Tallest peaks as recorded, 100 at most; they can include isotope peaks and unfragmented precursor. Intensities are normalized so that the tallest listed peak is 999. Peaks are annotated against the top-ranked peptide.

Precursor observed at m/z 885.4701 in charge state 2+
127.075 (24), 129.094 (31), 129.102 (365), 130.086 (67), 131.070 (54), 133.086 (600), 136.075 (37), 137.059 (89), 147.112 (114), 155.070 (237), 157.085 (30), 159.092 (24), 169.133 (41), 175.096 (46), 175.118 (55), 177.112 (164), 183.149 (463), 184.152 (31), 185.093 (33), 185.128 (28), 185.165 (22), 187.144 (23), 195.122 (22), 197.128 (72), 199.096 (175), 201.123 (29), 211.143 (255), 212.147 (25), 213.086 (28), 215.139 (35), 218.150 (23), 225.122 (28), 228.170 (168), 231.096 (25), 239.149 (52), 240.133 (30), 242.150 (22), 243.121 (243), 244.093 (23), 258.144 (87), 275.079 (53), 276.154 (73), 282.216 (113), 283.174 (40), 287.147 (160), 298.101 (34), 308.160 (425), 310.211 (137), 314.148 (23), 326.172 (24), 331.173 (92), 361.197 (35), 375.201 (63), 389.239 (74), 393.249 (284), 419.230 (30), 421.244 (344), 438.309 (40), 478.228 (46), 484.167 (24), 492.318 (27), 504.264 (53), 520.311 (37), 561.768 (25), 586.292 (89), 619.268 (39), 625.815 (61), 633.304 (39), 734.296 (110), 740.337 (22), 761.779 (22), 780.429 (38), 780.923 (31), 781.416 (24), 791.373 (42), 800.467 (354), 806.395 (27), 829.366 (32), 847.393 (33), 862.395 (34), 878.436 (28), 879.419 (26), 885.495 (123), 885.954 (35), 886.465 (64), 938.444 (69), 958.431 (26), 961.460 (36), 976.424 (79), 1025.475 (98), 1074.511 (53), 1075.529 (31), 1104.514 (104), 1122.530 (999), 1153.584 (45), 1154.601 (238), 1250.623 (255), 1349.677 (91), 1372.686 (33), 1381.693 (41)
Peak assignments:
y10: 1122.530
b3: 308.160
y1-H2O: 129.102
b4: 421.244
a4: 393.249
y11: 1250.623
internal-VPI: 310.211
y1: 147.112
y10-H2O: 1104.514
y9: 1025.475
y12: 1349.677
y2-H2O: 258.144
y3: 389.239
y2: 276.154
y8: 938.444
y1-NH3: 130.086
y11^2: 625.815
y4: 504.264
y7: 791.373
b13: 1381.693
internal-PIVK: 438.309
y5: 633.304
internal-PSFGTE: 619.268
b5: 520.311
a5: 492.318
y10^2: 561.768
Top hit: [-17.0265]-QVPIVKPSFGTEDLEK, 0.99
Elemental formula: C81H128N18O26
Monoisotopic mass: 1768.9247 Da
Error: +0.5 ppm
Explained intensity: 41%
Cleavages seen: 12 of 15
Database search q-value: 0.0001
Residues the ladder does not order: Q1-P3, G10-T11

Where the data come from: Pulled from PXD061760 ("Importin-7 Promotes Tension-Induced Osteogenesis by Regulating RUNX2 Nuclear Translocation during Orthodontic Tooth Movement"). Material from Rattus norvegicus was analysed. Enzymatic digestion was performed using trypsin. Mass spectrometer used: Q Exactive. Multiply charged fragments may be listed at their singly charged m/z, since the data were charge-deconvoluted.